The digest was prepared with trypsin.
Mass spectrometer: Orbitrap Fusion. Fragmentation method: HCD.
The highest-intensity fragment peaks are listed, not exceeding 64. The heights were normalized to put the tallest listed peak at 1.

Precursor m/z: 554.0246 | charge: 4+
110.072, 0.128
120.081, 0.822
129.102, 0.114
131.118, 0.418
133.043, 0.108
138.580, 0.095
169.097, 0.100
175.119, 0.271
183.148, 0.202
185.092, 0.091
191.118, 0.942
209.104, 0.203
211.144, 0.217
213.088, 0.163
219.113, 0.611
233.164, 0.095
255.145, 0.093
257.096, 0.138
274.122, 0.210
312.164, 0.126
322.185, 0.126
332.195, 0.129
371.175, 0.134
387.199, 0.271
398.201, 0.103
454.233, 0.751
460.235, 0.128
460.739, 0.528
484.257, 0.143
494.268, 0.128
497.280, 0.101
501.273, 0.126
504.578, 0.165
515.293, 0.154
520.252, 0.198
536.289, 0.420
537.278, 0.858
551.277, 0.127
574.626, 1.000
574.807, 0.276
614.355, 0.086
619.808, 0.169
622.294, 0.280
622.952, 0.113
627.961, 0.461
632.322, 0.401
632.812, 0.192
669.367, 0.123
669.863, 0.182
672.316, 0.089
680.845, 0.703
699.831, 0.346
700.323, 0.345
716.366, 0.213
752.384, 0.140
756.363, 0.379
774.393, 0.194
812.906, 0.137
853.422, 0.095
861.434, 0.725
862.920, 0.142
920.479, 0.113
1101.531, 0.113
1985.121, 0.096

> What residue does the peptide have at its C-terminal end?
R, that is, arginine.

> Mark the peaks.
574.63: y15(3+), 191.12: a2, 120.08: Imm-F, 861.43: y15(2+), 219.11: b2, 627.96: y16(3+), 756.36: y13(2+), 387.20: y3, 175.12: y1, 211.14: int PL, 274.12: int LC(+57.02), 183.15: int PL-CO, 774.39: y6, 619.81: y11(2+), 504.58: y13(3+), 213.09: int PD, 515.29: y4, 484.26: int LC(+57.02)PL, 812.91: y14(2+), 371.18: int LC(+57.02)P, 332.20: b3, 110.07: Imm-H, 551.28: y10(2+), 133.04: Imm-C(cam), 497.28: y4-H2O, 185.09: int PD-CO

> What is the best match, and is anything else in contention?
1. AFLC(+57.02)PLIC(+57.02)HNGGVC(+57.02)VKPDR [0.99]

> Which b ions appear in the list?
b2 and b3.